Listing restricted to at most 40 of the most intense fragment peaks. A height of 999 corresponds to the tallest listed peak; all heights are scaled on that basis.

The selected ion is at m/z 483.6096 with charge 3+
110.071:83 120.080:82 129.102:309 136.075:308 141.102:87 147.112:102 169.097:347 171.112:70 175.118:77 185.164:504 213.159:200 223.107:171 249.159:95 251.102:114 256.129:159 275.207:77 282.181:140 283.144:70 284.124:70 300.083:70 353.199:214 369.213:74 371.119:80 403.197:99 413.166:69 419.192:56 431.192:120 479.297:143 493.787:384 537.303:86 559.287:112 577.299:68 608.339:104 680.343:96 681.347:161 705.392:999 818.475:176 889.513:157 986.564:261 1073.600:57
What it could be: {"VLYSPALPEGFKK": "99%"}
Modified residues: none | Mass error: -0.4 ppm | Cleavages seen: 10 of 12 | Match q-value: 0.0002 | Precursor neutral mass: 1447.807 Da | Cleavage: one end was not made by the enzyme | Order not fixed by the main ion series: V1-L2, G10-F11
Fragment matches: 120.08 is imm(F), 129.10 is y1-H2O, 136.08 is imm(Y), 141.10 is internal PA-CO, 147.11 is y1, 169.10 is internal PA, 185.16 is a2, 213.16 is b2, 223.11 is internal YS-CO, 251.10 is internal YS, 256.13 is internal SPA, 275.21 is y2, 282.18 is internal PAL, 284.12 is internal PEG, 353.20 is y6++, 369.21 is internal SPAL, 419.19 is internal YSPA, 431.19 is internal PEGF, 479.30 is y4, 493.79 is y9++, 537.30 is y10++, 559.29 is internal PEGFK, 608.34 is y5, 705.39 is y6, 818.48 is y7, 889.51 is y8, 986.56 is y9, 1073.60 is y10

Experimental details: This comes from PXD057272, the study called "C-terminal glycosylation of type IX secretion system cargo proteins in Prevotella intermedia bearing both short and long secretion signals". Sample source (organism): Prevotella intermedia ATCC 25611 = DSM 20706. The sample: strain: ATCC 25611; medium: brain-heart infusion and tryptic soy broth with hemin, vitamin K and cysteine; time: 24 h growth. Peptides were produced with trypsin as the protease. Source instrument: Orbitrap Fusion Lumos.